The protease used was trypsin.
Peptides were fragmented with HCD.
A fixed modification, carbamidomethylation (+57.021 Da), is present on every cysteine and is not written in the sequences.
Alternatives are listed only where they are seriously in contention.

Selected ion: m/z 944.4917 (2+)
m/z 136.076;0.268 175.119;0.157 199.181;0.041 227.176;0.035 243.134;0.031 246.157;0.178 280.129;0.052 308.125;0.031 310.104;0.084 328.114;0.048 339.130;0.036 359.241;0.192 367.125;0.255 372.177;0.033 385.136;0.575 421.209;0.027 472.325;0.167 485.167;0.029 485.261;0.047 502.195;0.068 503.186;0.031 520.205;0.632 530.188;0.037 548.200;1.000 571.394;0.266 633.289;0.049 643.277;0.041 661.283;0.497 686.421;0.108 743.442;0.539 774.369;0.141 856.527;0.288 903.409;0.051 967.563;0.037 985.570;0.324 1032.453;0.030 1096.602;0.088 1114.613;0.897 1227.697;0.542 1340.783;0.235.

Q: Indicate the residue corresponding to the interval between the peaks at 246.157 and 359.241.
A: They sit 113.084 apart, and that matches leucine or isoleucine (L/I) (residue mass 113.084).

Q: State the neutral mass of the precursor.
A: (m/z − 1.00728) × 2 = 1886.969 Da.

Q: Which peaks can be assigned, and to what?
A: 175.12 is y1+ +R | 246.16 is y2+ +A | 359.24 is y3+ +L | 472.33 is y4+ +L | 571.39 is y5+ +V | 686.42 is y6+ +D | 743.44 is y7+ +G | 856.53 is y8+ +I | 985.57 is y9+ +E | 1114.61 is y10+ +E | 1227.70 is y11+ +I | 1340.78 is y12+ +L | 328.11 is b3+ +[Gln->pyro-Glu]-QES | 385.14 is b4+ +G | 548.20 is b5+ +Y | 661.28 is b6+ +L | 774.37 is b7+ +I | 903.41 is b8+ +E | 1032.45 is b9+ +E | 967.56 is y9-H2O+ | 1096.60 is y10-H2O+ | 310.10 is b3-H2O+ | 367.13 is b4-H2O+ | 530.19 is b5-H2O+ | 643.28 is b6-H2O+ | 520.21 is a5+ | 633.29 is a6+ | 199.18 is int. LI-CO | 227.18 is int. LI | 243.13 is int. IE | 308.13 is int. SGY | 372.18 is int. IEE | 421.21 is int. SGYL | 485.26 is int. LIEE | 136.08 is Imm-Y

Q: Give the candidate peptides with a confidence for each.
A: [Gln->pyro-Glu]-QESGYLIEEIGDVLLAR
How sure: 99%

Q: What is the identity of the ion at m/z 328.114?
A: At m/z 328.114: b3+, corresponding to the first 3 residues (QES), charge 1+.

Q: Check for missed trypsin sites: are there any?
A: No missed sites.

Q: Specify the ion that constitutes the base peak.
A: What appears at m/z 548.200 is b5+, namely the first 5 residues (QESGY), charge 1+.